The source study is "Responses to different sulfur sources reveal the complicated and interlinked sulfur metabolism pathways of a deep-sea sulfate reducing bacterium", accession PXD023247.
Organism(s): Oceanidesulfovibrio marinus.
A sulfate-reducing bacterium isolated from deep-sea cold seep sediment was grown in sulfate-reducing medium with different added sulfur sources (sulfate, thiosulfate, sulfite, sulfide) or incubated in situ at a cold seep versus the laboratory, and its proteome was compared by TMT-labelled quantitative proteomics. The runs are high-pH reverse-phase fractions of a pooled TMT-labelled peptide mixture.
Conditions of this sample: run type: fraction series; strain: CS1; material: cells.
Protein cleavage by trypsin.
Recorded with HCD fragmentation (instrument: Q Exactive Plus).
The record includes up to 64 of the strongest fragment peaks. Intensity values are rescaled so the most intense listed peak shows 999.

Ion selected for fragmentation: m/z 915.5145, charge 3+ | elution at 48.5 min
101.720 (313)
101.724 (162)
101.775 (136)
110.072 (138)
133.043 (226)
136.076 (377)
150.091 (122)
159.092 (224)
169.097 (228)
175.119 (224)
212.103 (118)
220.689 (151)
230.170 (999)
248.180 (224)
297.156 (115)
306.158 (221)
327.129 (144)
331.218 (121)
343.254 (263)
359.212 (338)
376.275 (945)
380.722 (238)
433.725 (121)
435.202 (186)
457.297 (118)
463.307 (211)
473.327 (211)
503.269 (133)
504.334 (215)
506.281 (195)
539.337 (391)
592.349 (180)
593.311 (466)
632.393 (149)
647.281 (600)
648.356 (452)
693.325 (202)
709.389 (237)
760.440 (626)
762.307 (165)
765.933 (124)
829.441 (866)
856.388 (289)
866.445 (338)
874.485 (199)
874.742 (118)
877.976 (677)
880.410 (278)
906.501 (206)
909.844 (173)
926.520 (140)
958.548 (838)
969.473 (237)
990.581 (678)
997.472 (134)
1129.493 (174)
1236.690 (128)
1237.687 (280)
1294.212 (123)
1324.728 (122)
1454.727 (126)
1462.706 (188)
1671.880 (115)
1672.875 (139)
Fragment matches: 376.275 (y1), 504.334 (y2), 990.581 (y6), 958.548 (y12(2+)), 343.254 (b1), 457.297 (b2), 829.441 (b5), 877.976 (b11(2+)), 909.844 (precursor-NH3(3+)), 926.520 (int. PEINK[TMT6plex]D), 159.092 (W immonium), 230.170 (whole tag)
First choice: [TMT6plex]-INWADPEINK[TMT6plex]DPEFLQK[TMT6plex] (90%)
Modified residues: a TMT 6/10/11-plex tag on the N-terminus, a TMT 6/10/11-plex tag on K10 and a TMT 6/10/11-plex tag on K17 | Molecular formula: C118[13C]12H201N26[15N]3O35 | Share of listed intensity explained: 35% | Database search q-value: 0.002 | From protein: Phosphoenolpyruvate synthase (DQK91_06945, A0A6P1ZK04) | Protein positions: 107-123